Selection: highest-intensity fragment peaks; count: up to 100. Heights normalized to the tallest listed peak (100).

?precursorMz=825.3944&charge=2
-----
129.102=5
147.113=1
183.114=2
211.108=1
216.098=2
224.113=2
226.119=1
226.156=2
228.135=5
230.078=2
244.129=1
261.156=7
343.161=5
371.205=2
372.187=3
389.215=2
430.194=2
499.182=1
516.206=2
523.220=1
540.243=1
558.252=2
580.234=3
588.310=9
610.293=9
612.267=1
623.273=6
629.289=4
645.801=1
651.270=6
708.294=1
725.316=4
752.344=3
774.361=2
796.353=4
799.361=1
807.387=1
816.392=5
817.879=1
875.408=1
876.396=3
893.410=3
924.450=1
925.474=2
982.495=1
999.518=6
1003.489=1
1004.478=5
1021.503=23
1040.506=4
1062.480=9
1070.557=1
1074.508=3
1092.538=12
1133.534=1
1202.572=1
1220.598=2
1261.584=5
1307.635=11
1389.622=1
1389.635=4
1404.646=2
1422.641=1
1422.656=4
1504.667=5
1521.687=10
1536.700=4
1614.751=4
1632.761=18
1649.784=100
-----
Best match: LNDSQAPKADAQQNK plus a sodium ion in place of a proton (+21.982 Da), site not determined
How sure: probable
Taxon: Staphylococcus aureus | Measured neutral mass: 1648.774 Da
Ion assignments:
129.102  y1-H2O
147.113  y1
211.108  b2-NH3
216.098  internal SQ
226.156  internal PK
228.135  b2
230.078  internal ND
244.129  y2-NH3
261.156  y2
343.161  b3
371.205  y3-H2O
372.187  y3-NH3
389.215  y3
430.194  b4
540.243  b5-H2O
558.252  b5
588.310  y5
612.267  b6-NH3
629.289  b6
645.801  y12-NH3^2
708.294  y6-NH3
725.316  y6
752.344  b14^2
796.353  y7
816.392  parent-H2O^2
924.450  y8
925.474  b9
1003.489  y9-H2O
1004.478  y9-NH3
1021.503  y9
1062.480  b10
1092.538  y10
1220.598  y11
1261.584  b12
1307.635  y12
1389.635  b13
1404.646  y13-H2O
1422.656  y13
1536.700  y14
1649.784  parent

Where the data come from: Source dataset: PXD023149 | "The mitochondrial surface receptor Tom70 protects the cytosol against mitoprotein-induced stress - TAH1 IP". Sample origin: Saccharomyces cerevisiae. Proteolysis: trypsin. The spectra were recorded on Q Exactive HF. The software merged each recognised isotope cluster into one peak at charge 1.